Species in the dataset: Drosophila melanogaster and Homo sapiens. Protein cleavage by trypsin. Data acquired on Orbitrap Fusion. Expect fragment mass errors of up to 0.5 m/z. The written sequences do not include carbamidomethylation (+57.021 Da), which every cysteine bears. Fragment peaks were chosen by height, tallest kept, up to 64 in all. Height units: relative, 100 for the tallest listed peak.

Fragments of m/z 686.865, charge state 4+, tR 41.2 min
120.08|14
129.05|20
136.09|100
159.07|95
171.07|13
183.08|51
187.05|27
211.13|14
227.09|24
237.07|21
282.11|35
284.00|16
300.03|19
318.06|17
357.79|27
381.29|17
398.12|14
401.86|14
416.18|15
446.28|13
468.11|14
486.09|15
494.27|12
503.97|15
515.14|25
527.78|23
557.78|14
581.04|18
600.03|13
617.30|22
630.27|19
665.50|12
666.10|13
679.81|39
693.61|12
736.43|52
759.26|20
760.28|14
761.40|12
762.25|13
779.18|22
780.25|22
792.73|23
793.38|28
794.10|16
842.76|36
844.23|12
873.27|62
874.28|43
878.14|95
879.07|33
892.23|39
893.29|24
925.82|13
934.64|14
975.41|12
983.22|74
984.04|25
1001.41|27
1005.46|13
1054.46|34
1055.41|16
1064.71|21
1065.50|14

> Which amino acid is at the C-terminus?
That is arginine (R).

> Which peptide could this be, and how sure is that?
SVDDSLYPIAVLIDELKNEDVQLR (99%)

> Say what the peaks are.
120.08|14 n/a
129.05|20 n/a
136.09|100 imm(Y)
159.07|95 a2
171.07|13 n/a
183.08|51 n/a
187.05|27 b2
211.13|14 n/a
227.09|24 n/a
237.07|21 n/a
282.11|35 n/a
284.00|16 b3-H2O
300.03|19 n/a
318.06|17 n/a
357.79|27 n/a
381.29|17 n/a
398.12|14 y3-H2O
401.86|14 n/a
416.18|15 y3
446.28|13 n/a
468.11|14 n/a
486.09|15 b5-H2O
494.27|12 n/a
503.97|15 b5
515.14|25 y4
527.78|23 n/a
557.78|14 y9++
581.04|18 n/a
600.03|13 n/a
617.30|22 b6
630.27|19 y5
665.50|12 n/a
666.10|13 n/a
679.81|39 y11++
693.61|12 n/a
736.43|52 y12++
759.26|20 y6
760.28|14 n/a
761.40|12 n/a
762.25|13 b7-H2O
779.18|22 n/a
780.25|22 b7
792.73|23 y13++
793.38|28 n/a
794.10|16 n/a
842.76|36 y14++
844.23|12 n/a
873.27|62 y7
874.28|43 y7 iso1
878.14|95 y15++
879.07|33 n/a
892.23|39 n/a
893.29|24 n/a
925.82|13 n/a
934.64|14 y16++
975.41|12 n/a
983.22|74 y17++
984.04|25 n/a
1001.41|27 y8
1005.46|13 n/a
1054.46|34 n/a
1055.41|16 n/a
1064.71|21 y18++
1065.50|14 n/a

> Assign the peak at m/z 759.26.
The peak at m/z 759.26 is assigned to y6, which represents the last 6 residues (EDVQLR), charge 1+.